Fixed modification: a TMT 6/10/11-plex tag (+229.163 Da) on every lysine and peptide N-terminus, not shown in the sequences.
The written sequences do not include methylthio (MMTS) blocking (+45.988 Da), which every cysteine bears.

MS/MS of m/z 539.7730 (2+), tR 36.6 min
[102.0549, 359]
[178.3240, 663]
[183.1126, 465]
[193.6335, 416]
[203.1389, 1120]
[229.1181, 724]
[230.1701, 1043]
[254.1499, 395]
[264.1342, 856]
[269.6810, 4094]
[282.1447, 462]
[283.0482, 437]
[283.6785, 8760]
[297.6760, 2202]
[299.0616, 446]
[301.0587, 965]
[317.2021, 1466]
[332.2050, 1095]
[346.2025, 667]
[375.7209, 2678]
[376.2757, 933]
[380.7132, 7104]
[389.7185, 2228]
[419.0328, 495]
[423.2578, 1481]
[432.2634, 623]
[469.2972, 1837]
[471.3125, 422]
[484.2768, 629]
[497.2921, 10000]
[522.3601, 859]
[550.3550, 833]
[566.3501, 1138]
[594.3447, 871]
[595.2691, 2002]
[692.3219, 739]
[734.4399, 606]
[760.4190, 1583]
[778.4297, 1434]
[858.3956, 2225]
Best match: SPT[+79.9663]PPSIA (prob. 98%)
Modified residues: phosphorylation on T3
Monoisotopic mass: 1077.5310 Da
Mass error: +0.4 ppm
Matched intensity: 34%
Backbone bonds with an ion: 4 of 7
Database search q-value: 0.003
From protein: Titin (Ttn, A2ASS6)
Residues: 264-271
Protein's organism: Mus musculus
Specificity: one end was not made by the enzyme
Peaks accounted for: y2 203.1389, y5 484.2768, b1 317.2021, b3 595.2691, b4 692.3219, b3-H3PO4 497.2921, b4-H3PO4 594.3447, b6-H3PO4 778.4297, b6-H2O 858.3956, internal PPS-H2O 264.1342, internal PPS 282.1447, intact tag 230.1701

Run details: Derived from Mus musculus. Experimental condition: strain: C57BL/6J; material: quadriceps muscle; extract: TiO2 phosphopeptide enrichment (acetyl-lysine flow-through); sex: male; mixed groups: young, aged, aged + Corylin, pooled reference. Proteolysis was carried out with trypsin. Note that the instrument was Orbitrap Fusion Lumos.